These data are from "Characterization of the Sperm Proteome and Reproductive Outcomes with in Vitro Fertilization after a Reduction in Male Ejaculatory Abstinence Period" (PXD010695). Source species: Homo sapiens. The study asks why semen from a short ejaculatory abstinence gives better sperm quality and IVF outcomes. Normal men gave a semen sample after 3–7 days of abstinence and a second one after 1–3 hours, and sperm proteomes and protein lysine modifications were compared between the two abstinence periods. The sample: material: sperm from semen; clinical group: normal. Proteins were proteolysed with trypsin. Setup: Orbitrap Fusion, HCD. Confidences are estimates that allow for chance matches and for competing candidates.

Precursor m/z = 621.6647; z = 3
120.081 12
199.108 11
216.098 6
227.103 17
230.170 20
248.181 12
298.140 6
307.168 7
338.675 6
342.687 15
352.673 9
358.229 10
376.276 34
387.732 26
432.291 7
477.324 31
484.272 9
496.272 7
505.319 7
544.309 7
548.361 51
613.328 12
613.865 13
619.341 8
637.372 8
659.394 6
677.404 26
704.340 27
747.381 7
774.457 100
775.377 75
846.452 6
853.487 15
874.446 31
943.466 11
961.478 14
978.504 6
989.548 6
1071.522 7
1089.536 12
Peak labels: int. PE-CO at 199.108, int. SQ at 216.098, int. PE at 227.103, whole tag at 230.170, int. PEA at 298.140, b(1) at 358.229, y(1) at 376.276, y(5)²⁺ at 387.732, y(2) at 477.324, b(2) at 544.309, y(3) at 548.361, y(4)-H2O at 659.394, y(4) at 677.404, b(3) at 704.340, a(4) at 747.381, y(5) at 774.457, b(4) at 775.377, a(5) at 846.452, b(5) at 874.446, b(6)-H2O at 943.466, b(6) at 961.478, y(7) at 989.548, b(7)-H2O at 1071.522, b(7) at 1089.536
Peptide call: [+229.1629]-QWC[+57.0215]AVSQPEATK[+229.1629] [very high, 99%]
Elemental formula: C76[13C]8H133N19[15N]2O24S; Calculated mass: 1861.9762 Da; Explained intensity: 78%; Bonds covered: 11 of 11; Precursor neutral mass: 1861.972 Da; Specificity: one end was not made by the enzyme; Order not shown by the fragments: none